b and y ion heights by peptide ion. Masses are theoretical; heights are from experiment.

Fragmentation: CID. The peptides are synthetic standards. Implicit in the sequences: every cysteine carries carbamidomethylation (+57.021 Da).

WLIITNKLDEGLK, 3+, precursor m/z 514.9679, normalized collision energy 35
159.113 10 y3++
300.171 140 b2
317.218 20 y3
337.690 10 y6++
401.737 20 y7++
413.255 30 b3
446.261 50 y4
458.759 30 y8++
491.808 20 b8++
509.282 70 y9++
549.321 10 b9++
561.288 70 y5
565.824 140 y10++
613.843 20 b10++
622.366 999 y11++
627.386 10 b5
674.372 60 y6
678.909 250 y12++
698.895 20 b12++

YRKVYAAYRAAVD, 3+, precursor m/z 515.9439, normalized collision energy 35
233.113 30 y2
320.172 10 b2
355.703 50 b5++
391.221 60 b6++
426.740 80 b7++
448.267 30 b3
531.289 40 y5
547.335 50 b4
586.322 40 b9++
621.841 60 b10++
657.359 699 b11++
694.352 150 y6
706.893 999 b12++
710.398 30 b5
765.389 160 y7
781.436 20 b6
836.426 70 y8

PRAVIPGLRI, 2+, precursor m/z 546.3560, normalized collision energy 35
254.161 340 b2
288.203 20 y2
325.198 50 b3
346.216 20 b7++
384.261 10 y7++
401.287 10 y3
402.758 30 b8++
424.267 180 b4
458.309 50 y4
480.809 579 b9++
497.830 110 y9++
537.351 999 b5
555.361 480 y5
634.404 20 b6
668.445 180 y6
691.425 150 b7
767.514 210 y7
804.509 340 b8
838.551 729 y8
960.610 40 b9

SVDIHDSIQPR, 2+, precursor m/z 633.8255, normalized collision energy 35
187.108 30 b2
272.172 230 y2
276.642 20 b5++
302.135 380 b3
377.672 10 b7++
400.230 210 y3
415.219 100 b4
426.720 719 y7++
483.262 619 y8++
498.243 20 b9++
513.314 110 y4
540.775 749 y9++
546.770 30 b10++
552.278 280 b5
590.309 70 y10++
600.346 490 y5
667.305 170 b6
715.373 949 y6
754.337 90 b7
852.432 999 y7
867.421 120 b8
965.516 50 y8
995.479 270 b9
1080.543 180 y9

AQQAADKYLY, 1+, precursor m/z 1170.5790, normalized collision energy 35
399.199 50 b4
470.236 70 b5
585.263 140 b6
586.324 140 y4
701.350 100 y5
713.358 140 b7
772.388 90 y6
843.425 70 y7
876.421 859 b8
971.483 110 y8
989.505 999 b9

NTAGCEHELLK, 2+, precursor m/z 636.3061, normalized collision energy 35
216.098 180 b2
260.197 80 y2
287.135 50 b3
344.156 40 b4
373.281 100 y3
450.169 10 b8++
464.731 30 y7++
493.242 190 y8++
502.324 140 y4
504.187 20 b5
506.711 20 b9++
528.761 999 y9++
563.253 30 b10++
579.285 250 y10++
639.382 20 y5
768.425 140 y6
770.289 100 b7
899.331 120 b8
928.456 160 y7
985.477 699 y8
1012.415 180 b9
1056.514 490 y9
1125.499 330 b10

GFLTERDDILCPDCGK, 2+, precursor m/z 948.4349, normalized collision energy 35
364.165 400 y3
467.717 10 b8++
479.192 110 y4
481.725 40 y8++
524.259 20 b9++
539.239 10 y9++
548.271 20 b5
576.245 939 y5
580.801 20 b10++
596.752 40 y10++
660.816 30 b11++
674.803 70 y11++
704.373 80 b6
709.343 30 b12++
736.275 470 y6
739.324 30 y12++
766.856 30 b13++
789.848 60 y13++
819.400 320 b7
846.871 100 b14++
849.359 330 y7
875.382 100 b15++
919.924 420 y15++
934.427 490 b8
962.443 230 y8
1047.510 400 b9
1077.470 220 y9
1160.595 759 b10
1192.497 70 y10
1320.625 999 b11
1348.598 70 y11
1417.678 20 b12
1477.641 10 y12
1532.705 500 b13
1578.689 20 y13
1692.736 40 b14
1749.757 40 b15